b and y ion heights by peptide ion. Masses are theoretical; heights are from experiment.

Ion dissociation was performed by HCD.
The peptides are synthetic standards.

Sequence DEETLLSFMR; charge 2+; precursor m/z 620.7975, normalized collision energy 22
175.119, 2556 [y1]
245.077, 6841 [b2]
374.119, 2607 [b3]
453.228, 2188 [y3]
475.167, 3267 [b4]
540.260, 10000 [y4]
588.251, 3096 [b5]
653.344, 9907 [y5]
701.335, 2239 [b6]
766.428, 4023 [y6]
867.476, 4939 [y7]
996.518, 3989 [y8]

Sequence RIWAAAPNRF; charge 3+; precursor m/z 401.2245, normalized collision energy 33
166.086, 1049 [y1]
267.145, 2542 [y4²⁺]
270.192, 490 [b2]
322.187, 360 [y2]
338.182, 140 [y6²⁺]
436.230, 2468 [y3]
456.272, 797 [b3]
527.309, 6387 [b4]
533.283, 10000 [y4]
598.346, 6538 [b5]
604.320, 1948 [y5]
669.383, 585 [b6]
675.357, 776 [y6]
746.394, 134 [y7]

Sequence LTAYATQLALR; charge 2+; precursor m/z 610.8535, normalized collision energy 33
175.119, 5044 [y1]
215.139, 6519 [b2]
286.176, 1226 [b3]
288.203, 1621 [y2]
359.240, 1722 [y3]
449.239, 493 [b4]
468.269, 477 [y8²⁺]
472.324, 1744 [y4]
600.383, 2172 [y5]
621.324, 569 [b6]
701.430, 7139 [y6]
772.468, 10000 [y7]
935.531, 7651 [y8]
1006.568, 8257 [y9]
1107.616, 1927 [y10]

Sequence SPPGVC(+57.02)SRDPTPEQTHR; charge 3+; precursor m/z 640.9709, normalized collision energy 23
185.092, 2263 [b2]
282.145, 162 [b3]
384.193, 652 [y6²⁺]
438.235, 134 [b5]
478.716, 180 [b9²⁺]
483.244, 722 [y8²⁺]
577.767, 955 [b11²⁺]
742.339, 768 [y12²⁺]
767.379, 707 [y6]
820.384, 950 [y14²⁺]
868.910, 10000 [y15²⁺]
956.425, 380 [b9]
1154.526, 132 [b11]

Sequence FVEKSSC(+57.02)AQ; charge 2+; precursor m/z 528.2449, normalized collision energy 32
147.076, 6255 [y1]
218.114, 1085 [y2]
247.144, 10000 [b2]
376.187, 1926 [b3]
419.692, 1678 [b7²⁺]
455.210, 785 [b8²⁺]
678.346, 1368 [b6]
680.303, 2783 [y6]
809.346, 9810 [y7]
838.376, 3840 [b7]
908.414, 2444 [y8]
909.413, 6948 [b8]

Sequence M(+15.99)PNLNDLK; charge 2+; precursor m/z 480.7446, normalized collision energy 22
147.113, 2245 [y1]
245.095, 1567 [b2]
260.197, 10000 [y2]
358.701, 60 [y6²⁺]
359.138, 364 [b3]
375.224, 1134 [y3]
407.227, 1394 [y7²⁺]
489.267, 1814 [y4]
586.265, 194 [b5]
602.351, 1225 [y5]
701.292, 5645 [b6]
716.394, 2808 [y6]
813.446, 3030 [y7]

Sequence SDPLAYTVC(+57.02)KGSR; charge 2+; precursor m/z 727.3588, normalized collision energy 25
203.066, 52 [b2]
300.119, 429 [b3]
319.172, 236 [y3]
413.203, 539 [b4]
447.267, 73 [y4]
484.240, 1324 [b5]
485.742, 78 [y8²⁺]
521.261, 397 [y9²⁺]
577.803, 200 [y10²⁺]
607.298, 494 [y5]
626.329, 10000 [y11²⁺]
647.304, 466 [b6]
683.843, 178 [y12²⁺]
706.366, 519 [y6]
748.351, 114 [b7]
807.414, 1315 [y7]
847.420, 107 [b8]
970.477, 1959 [y8]
1041.515, 1238 [y9]
1154.599, 203 [y10]
1251.651, 106 [y11]

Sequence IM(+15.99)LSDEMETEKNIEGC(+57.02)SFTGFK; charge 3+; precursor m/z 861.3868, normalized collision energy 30
147.113, 1555 [y1]
261.127, 6255 [b2]
351.203, 1125 [y3]
374.211, 1722 [b3]
599.319, 1064 [y5]
686.351, 1018 [y6]
694.337, 899 [y12²⁺]
775.857, 1671 [b13²⁺]
809.383, 1287 [y14²⁺]
840.379, 4434 [b14²⁺]
873.904, 731 [y15²⁺]
903.403, 4485 [y8]
939.424, 1909 [y16²⁺]
1003.945, 1090 [y17²⁺]
1032.446, 3513 [y9]
1061.459, 1632 [y18²⁺]
1104.975, 5645 [y19²⁺]
1161.517, 10000 [y20²⁺]
1235.035, 2235 [y21²⁺]
1259.573, 2708 [y11]

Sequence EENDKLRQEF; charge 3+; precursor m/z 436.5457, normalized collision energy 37
166.086, 10000 [y1]
410.737, 1069 [y6²⁺]
443.225, 1191 [b7²⁺]
468.251, 1241 [y7²⁺]
525.272, 897 [y8²⁺]
579.289, 4309 [y4]
692.373, 6880 [y5]
820.468, 2360 [y6]
935.495, 1473 [y7]

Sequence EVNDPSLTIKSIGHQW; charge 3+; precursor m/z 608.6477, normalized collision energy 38
205.097, 10000 [y1]
229.118, 3318 [b2]
333.156, 2605 [y2]
343.161, 1119 [b3]
470.215, 2002 [y3]
527.236, 2905 [y4]
535.293, 998 [y9²⁺]
591.835, 943 [y10²⁺]
635.351, 992 [y11²⁺]
640.320, 1088 [y5]
683.878, 2668 [y12²⁺]
727.352, 3884 [y6]
741.391, 443 [y13²⁺]
810.423, 2659 [b15²⁺]
855.447, 3118 [y7]
968.531, 1396 [y8]
1069.579, 1802 [y9]
1182.663, 468 [y10]
1269.695, 978 [y11]
1366.748, 407 [y12]

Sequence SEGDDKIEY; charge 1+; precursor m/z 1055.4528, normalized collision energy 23
217.082, 175 [b2]
389.130, 141 [b4]
504.157, 1219 [b5]
552.303, 1057 [y4]
632.252, 3337 [b6]
667.330, 1165 [y5]
745.336, 10000 [b7]
839.378, 1500 [y7]
874.379, 7690 [b8]

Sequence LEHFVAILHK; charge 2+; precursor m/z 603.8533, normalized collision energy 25
147.113, 942 [y1]
243.134, 1466 [b2]
284.172, 1052 [y2]
380.193, 2236 [b3]
397.256, 704 [y3]
482.790, 10000 [y8²⁺]
510.340, 402 [y4]
527.261, 1109 [b4]
530.801, 1039 [b9²⁺]
547.311, 1106 [y9²⁺]
581.377, 1011 [y5]
626.330, 730 [b5]
680.445, 1771 [y6]
697.367, 643 [b6]
810.451, 995 [b7]
827.514, 2727 [y7]
923.535, 978 [b8]
964.573, 864 [y8]
1060.594, 252 [b9]

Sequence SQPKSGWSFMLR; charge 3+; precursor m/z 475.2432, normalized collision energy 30
175.119, 2830 [y1]
216.098, 4543 [b2]
288.203, 842 [y2]
313.151, 202 [b3]
419.243, 2888 [y3]
556.289, 4592 [y9²⁺]
566.312, 2554 [y4]
604.816, 10000 [y10²⁺]
653.344, 3335 [y5]
839.423, 626 [y6]
896.445, 1890 [y7]
983.477, 9517 [y8]
1111.572, 928 [y9]